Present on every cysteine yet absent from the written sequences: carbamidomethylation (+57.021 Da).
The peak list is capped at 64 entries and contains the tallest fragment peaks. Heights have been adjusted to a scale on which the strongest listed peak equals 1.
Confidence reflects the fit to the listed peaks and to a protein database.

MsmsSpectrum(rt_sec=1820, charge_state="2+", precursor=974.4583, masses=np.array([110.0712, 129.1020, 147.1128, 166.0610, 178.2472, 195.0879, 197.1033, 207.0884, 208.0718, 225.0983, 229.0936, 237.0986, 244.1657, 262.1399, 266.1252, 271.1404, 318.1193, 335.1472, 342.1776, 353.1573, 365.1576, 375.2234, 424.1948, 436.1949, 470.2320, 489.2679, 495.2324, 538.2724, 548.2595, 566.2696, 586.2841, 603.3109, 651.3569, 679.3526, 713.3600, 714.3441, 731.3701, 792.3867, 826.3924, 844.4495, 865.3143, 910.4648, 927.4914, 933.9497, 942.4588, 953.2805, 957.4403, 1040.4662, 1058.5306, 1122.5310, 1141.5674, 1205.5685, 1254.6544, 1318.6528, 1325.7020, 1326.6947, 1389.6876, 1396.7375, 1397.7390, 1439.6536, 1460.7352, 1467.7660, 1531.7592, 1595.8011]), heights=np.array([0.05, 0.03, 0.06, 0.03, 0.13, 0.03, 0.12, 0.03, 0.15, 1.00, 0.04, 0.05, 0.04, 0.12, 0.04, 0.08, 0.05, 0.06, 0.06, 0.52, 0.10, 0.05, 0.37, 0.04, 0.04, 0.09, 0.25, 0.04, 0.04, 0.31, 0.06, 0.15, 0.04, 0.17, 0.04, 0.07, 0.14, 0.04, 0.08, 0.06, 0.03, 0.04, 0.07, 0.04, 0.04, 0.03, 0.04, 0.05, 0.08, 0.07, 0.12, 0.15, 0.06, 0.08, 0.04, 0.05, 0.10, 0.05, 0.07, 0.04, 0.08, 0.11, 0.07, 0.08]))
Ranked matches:
#1 SHQAAAIM[Oxidation]MM[Oxidation]IQNNLDK (medium)
#2 SHQAAAIM[Oxidation]M[Oxidation]MIQNNLDK (very low)
From protein: Urocanate hydratase (hutU, A0A2A6EE48)
Species: Prevotella intermedia
Fragment assignments under the best match: 225.0983 is b2, 353.1573 is b3, 424.1948 is b4, 566.2696 is b6, 495.2324 is b5, 679.3526 is b7, 603.3109 is y5, 1205.5685 is y10-CH4SO, 731.3701 is y6, 197.1033 is a2, 262.1399 is y2, 1389.6876 is y12-CH4SO, 489.2679 is y4, 1460.7352 is y13-CH4SO, 1058.5306 is y9-CH4SO, 271.1404 is internal QAA, 826.3924 is b8, 1318.6528 is y11-CH4SO, 714.3441 is y6-NH3, 927.4914 is y8-CH4SO, 1531.7592 is y14-CH4SO, 1122.5310 is y9, 844.4495 is y7, 586.2841 is y5-NH3, 335.1472 is b3-H2O, 147.1128 is y1, 342.1776 is internal NNL, 375.2234 is y3, 1040.4662 is b10-CH4SO, 110.0712 is imm(H), 651.3569 is a7, 538.2724 is a6, 266.1252 is internal HQ, 229.0936 is internal NN, 942.4588 is p-CH4SO++, 713.3600 is y6-H2O, 548.2595 is b6-H2O, 207.0884 is b2-H2O, 129.1020 is y1-H2O

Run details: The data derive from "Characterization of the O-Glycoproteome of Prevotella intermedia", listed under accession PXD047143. This one is from Prevotella intermedia ATCC 25611 = DSM 20706. Experimental condition: strain: ATCC 25611. The protease used was trypsin. Acquisition was done on Orbitrap Fusion Lumos.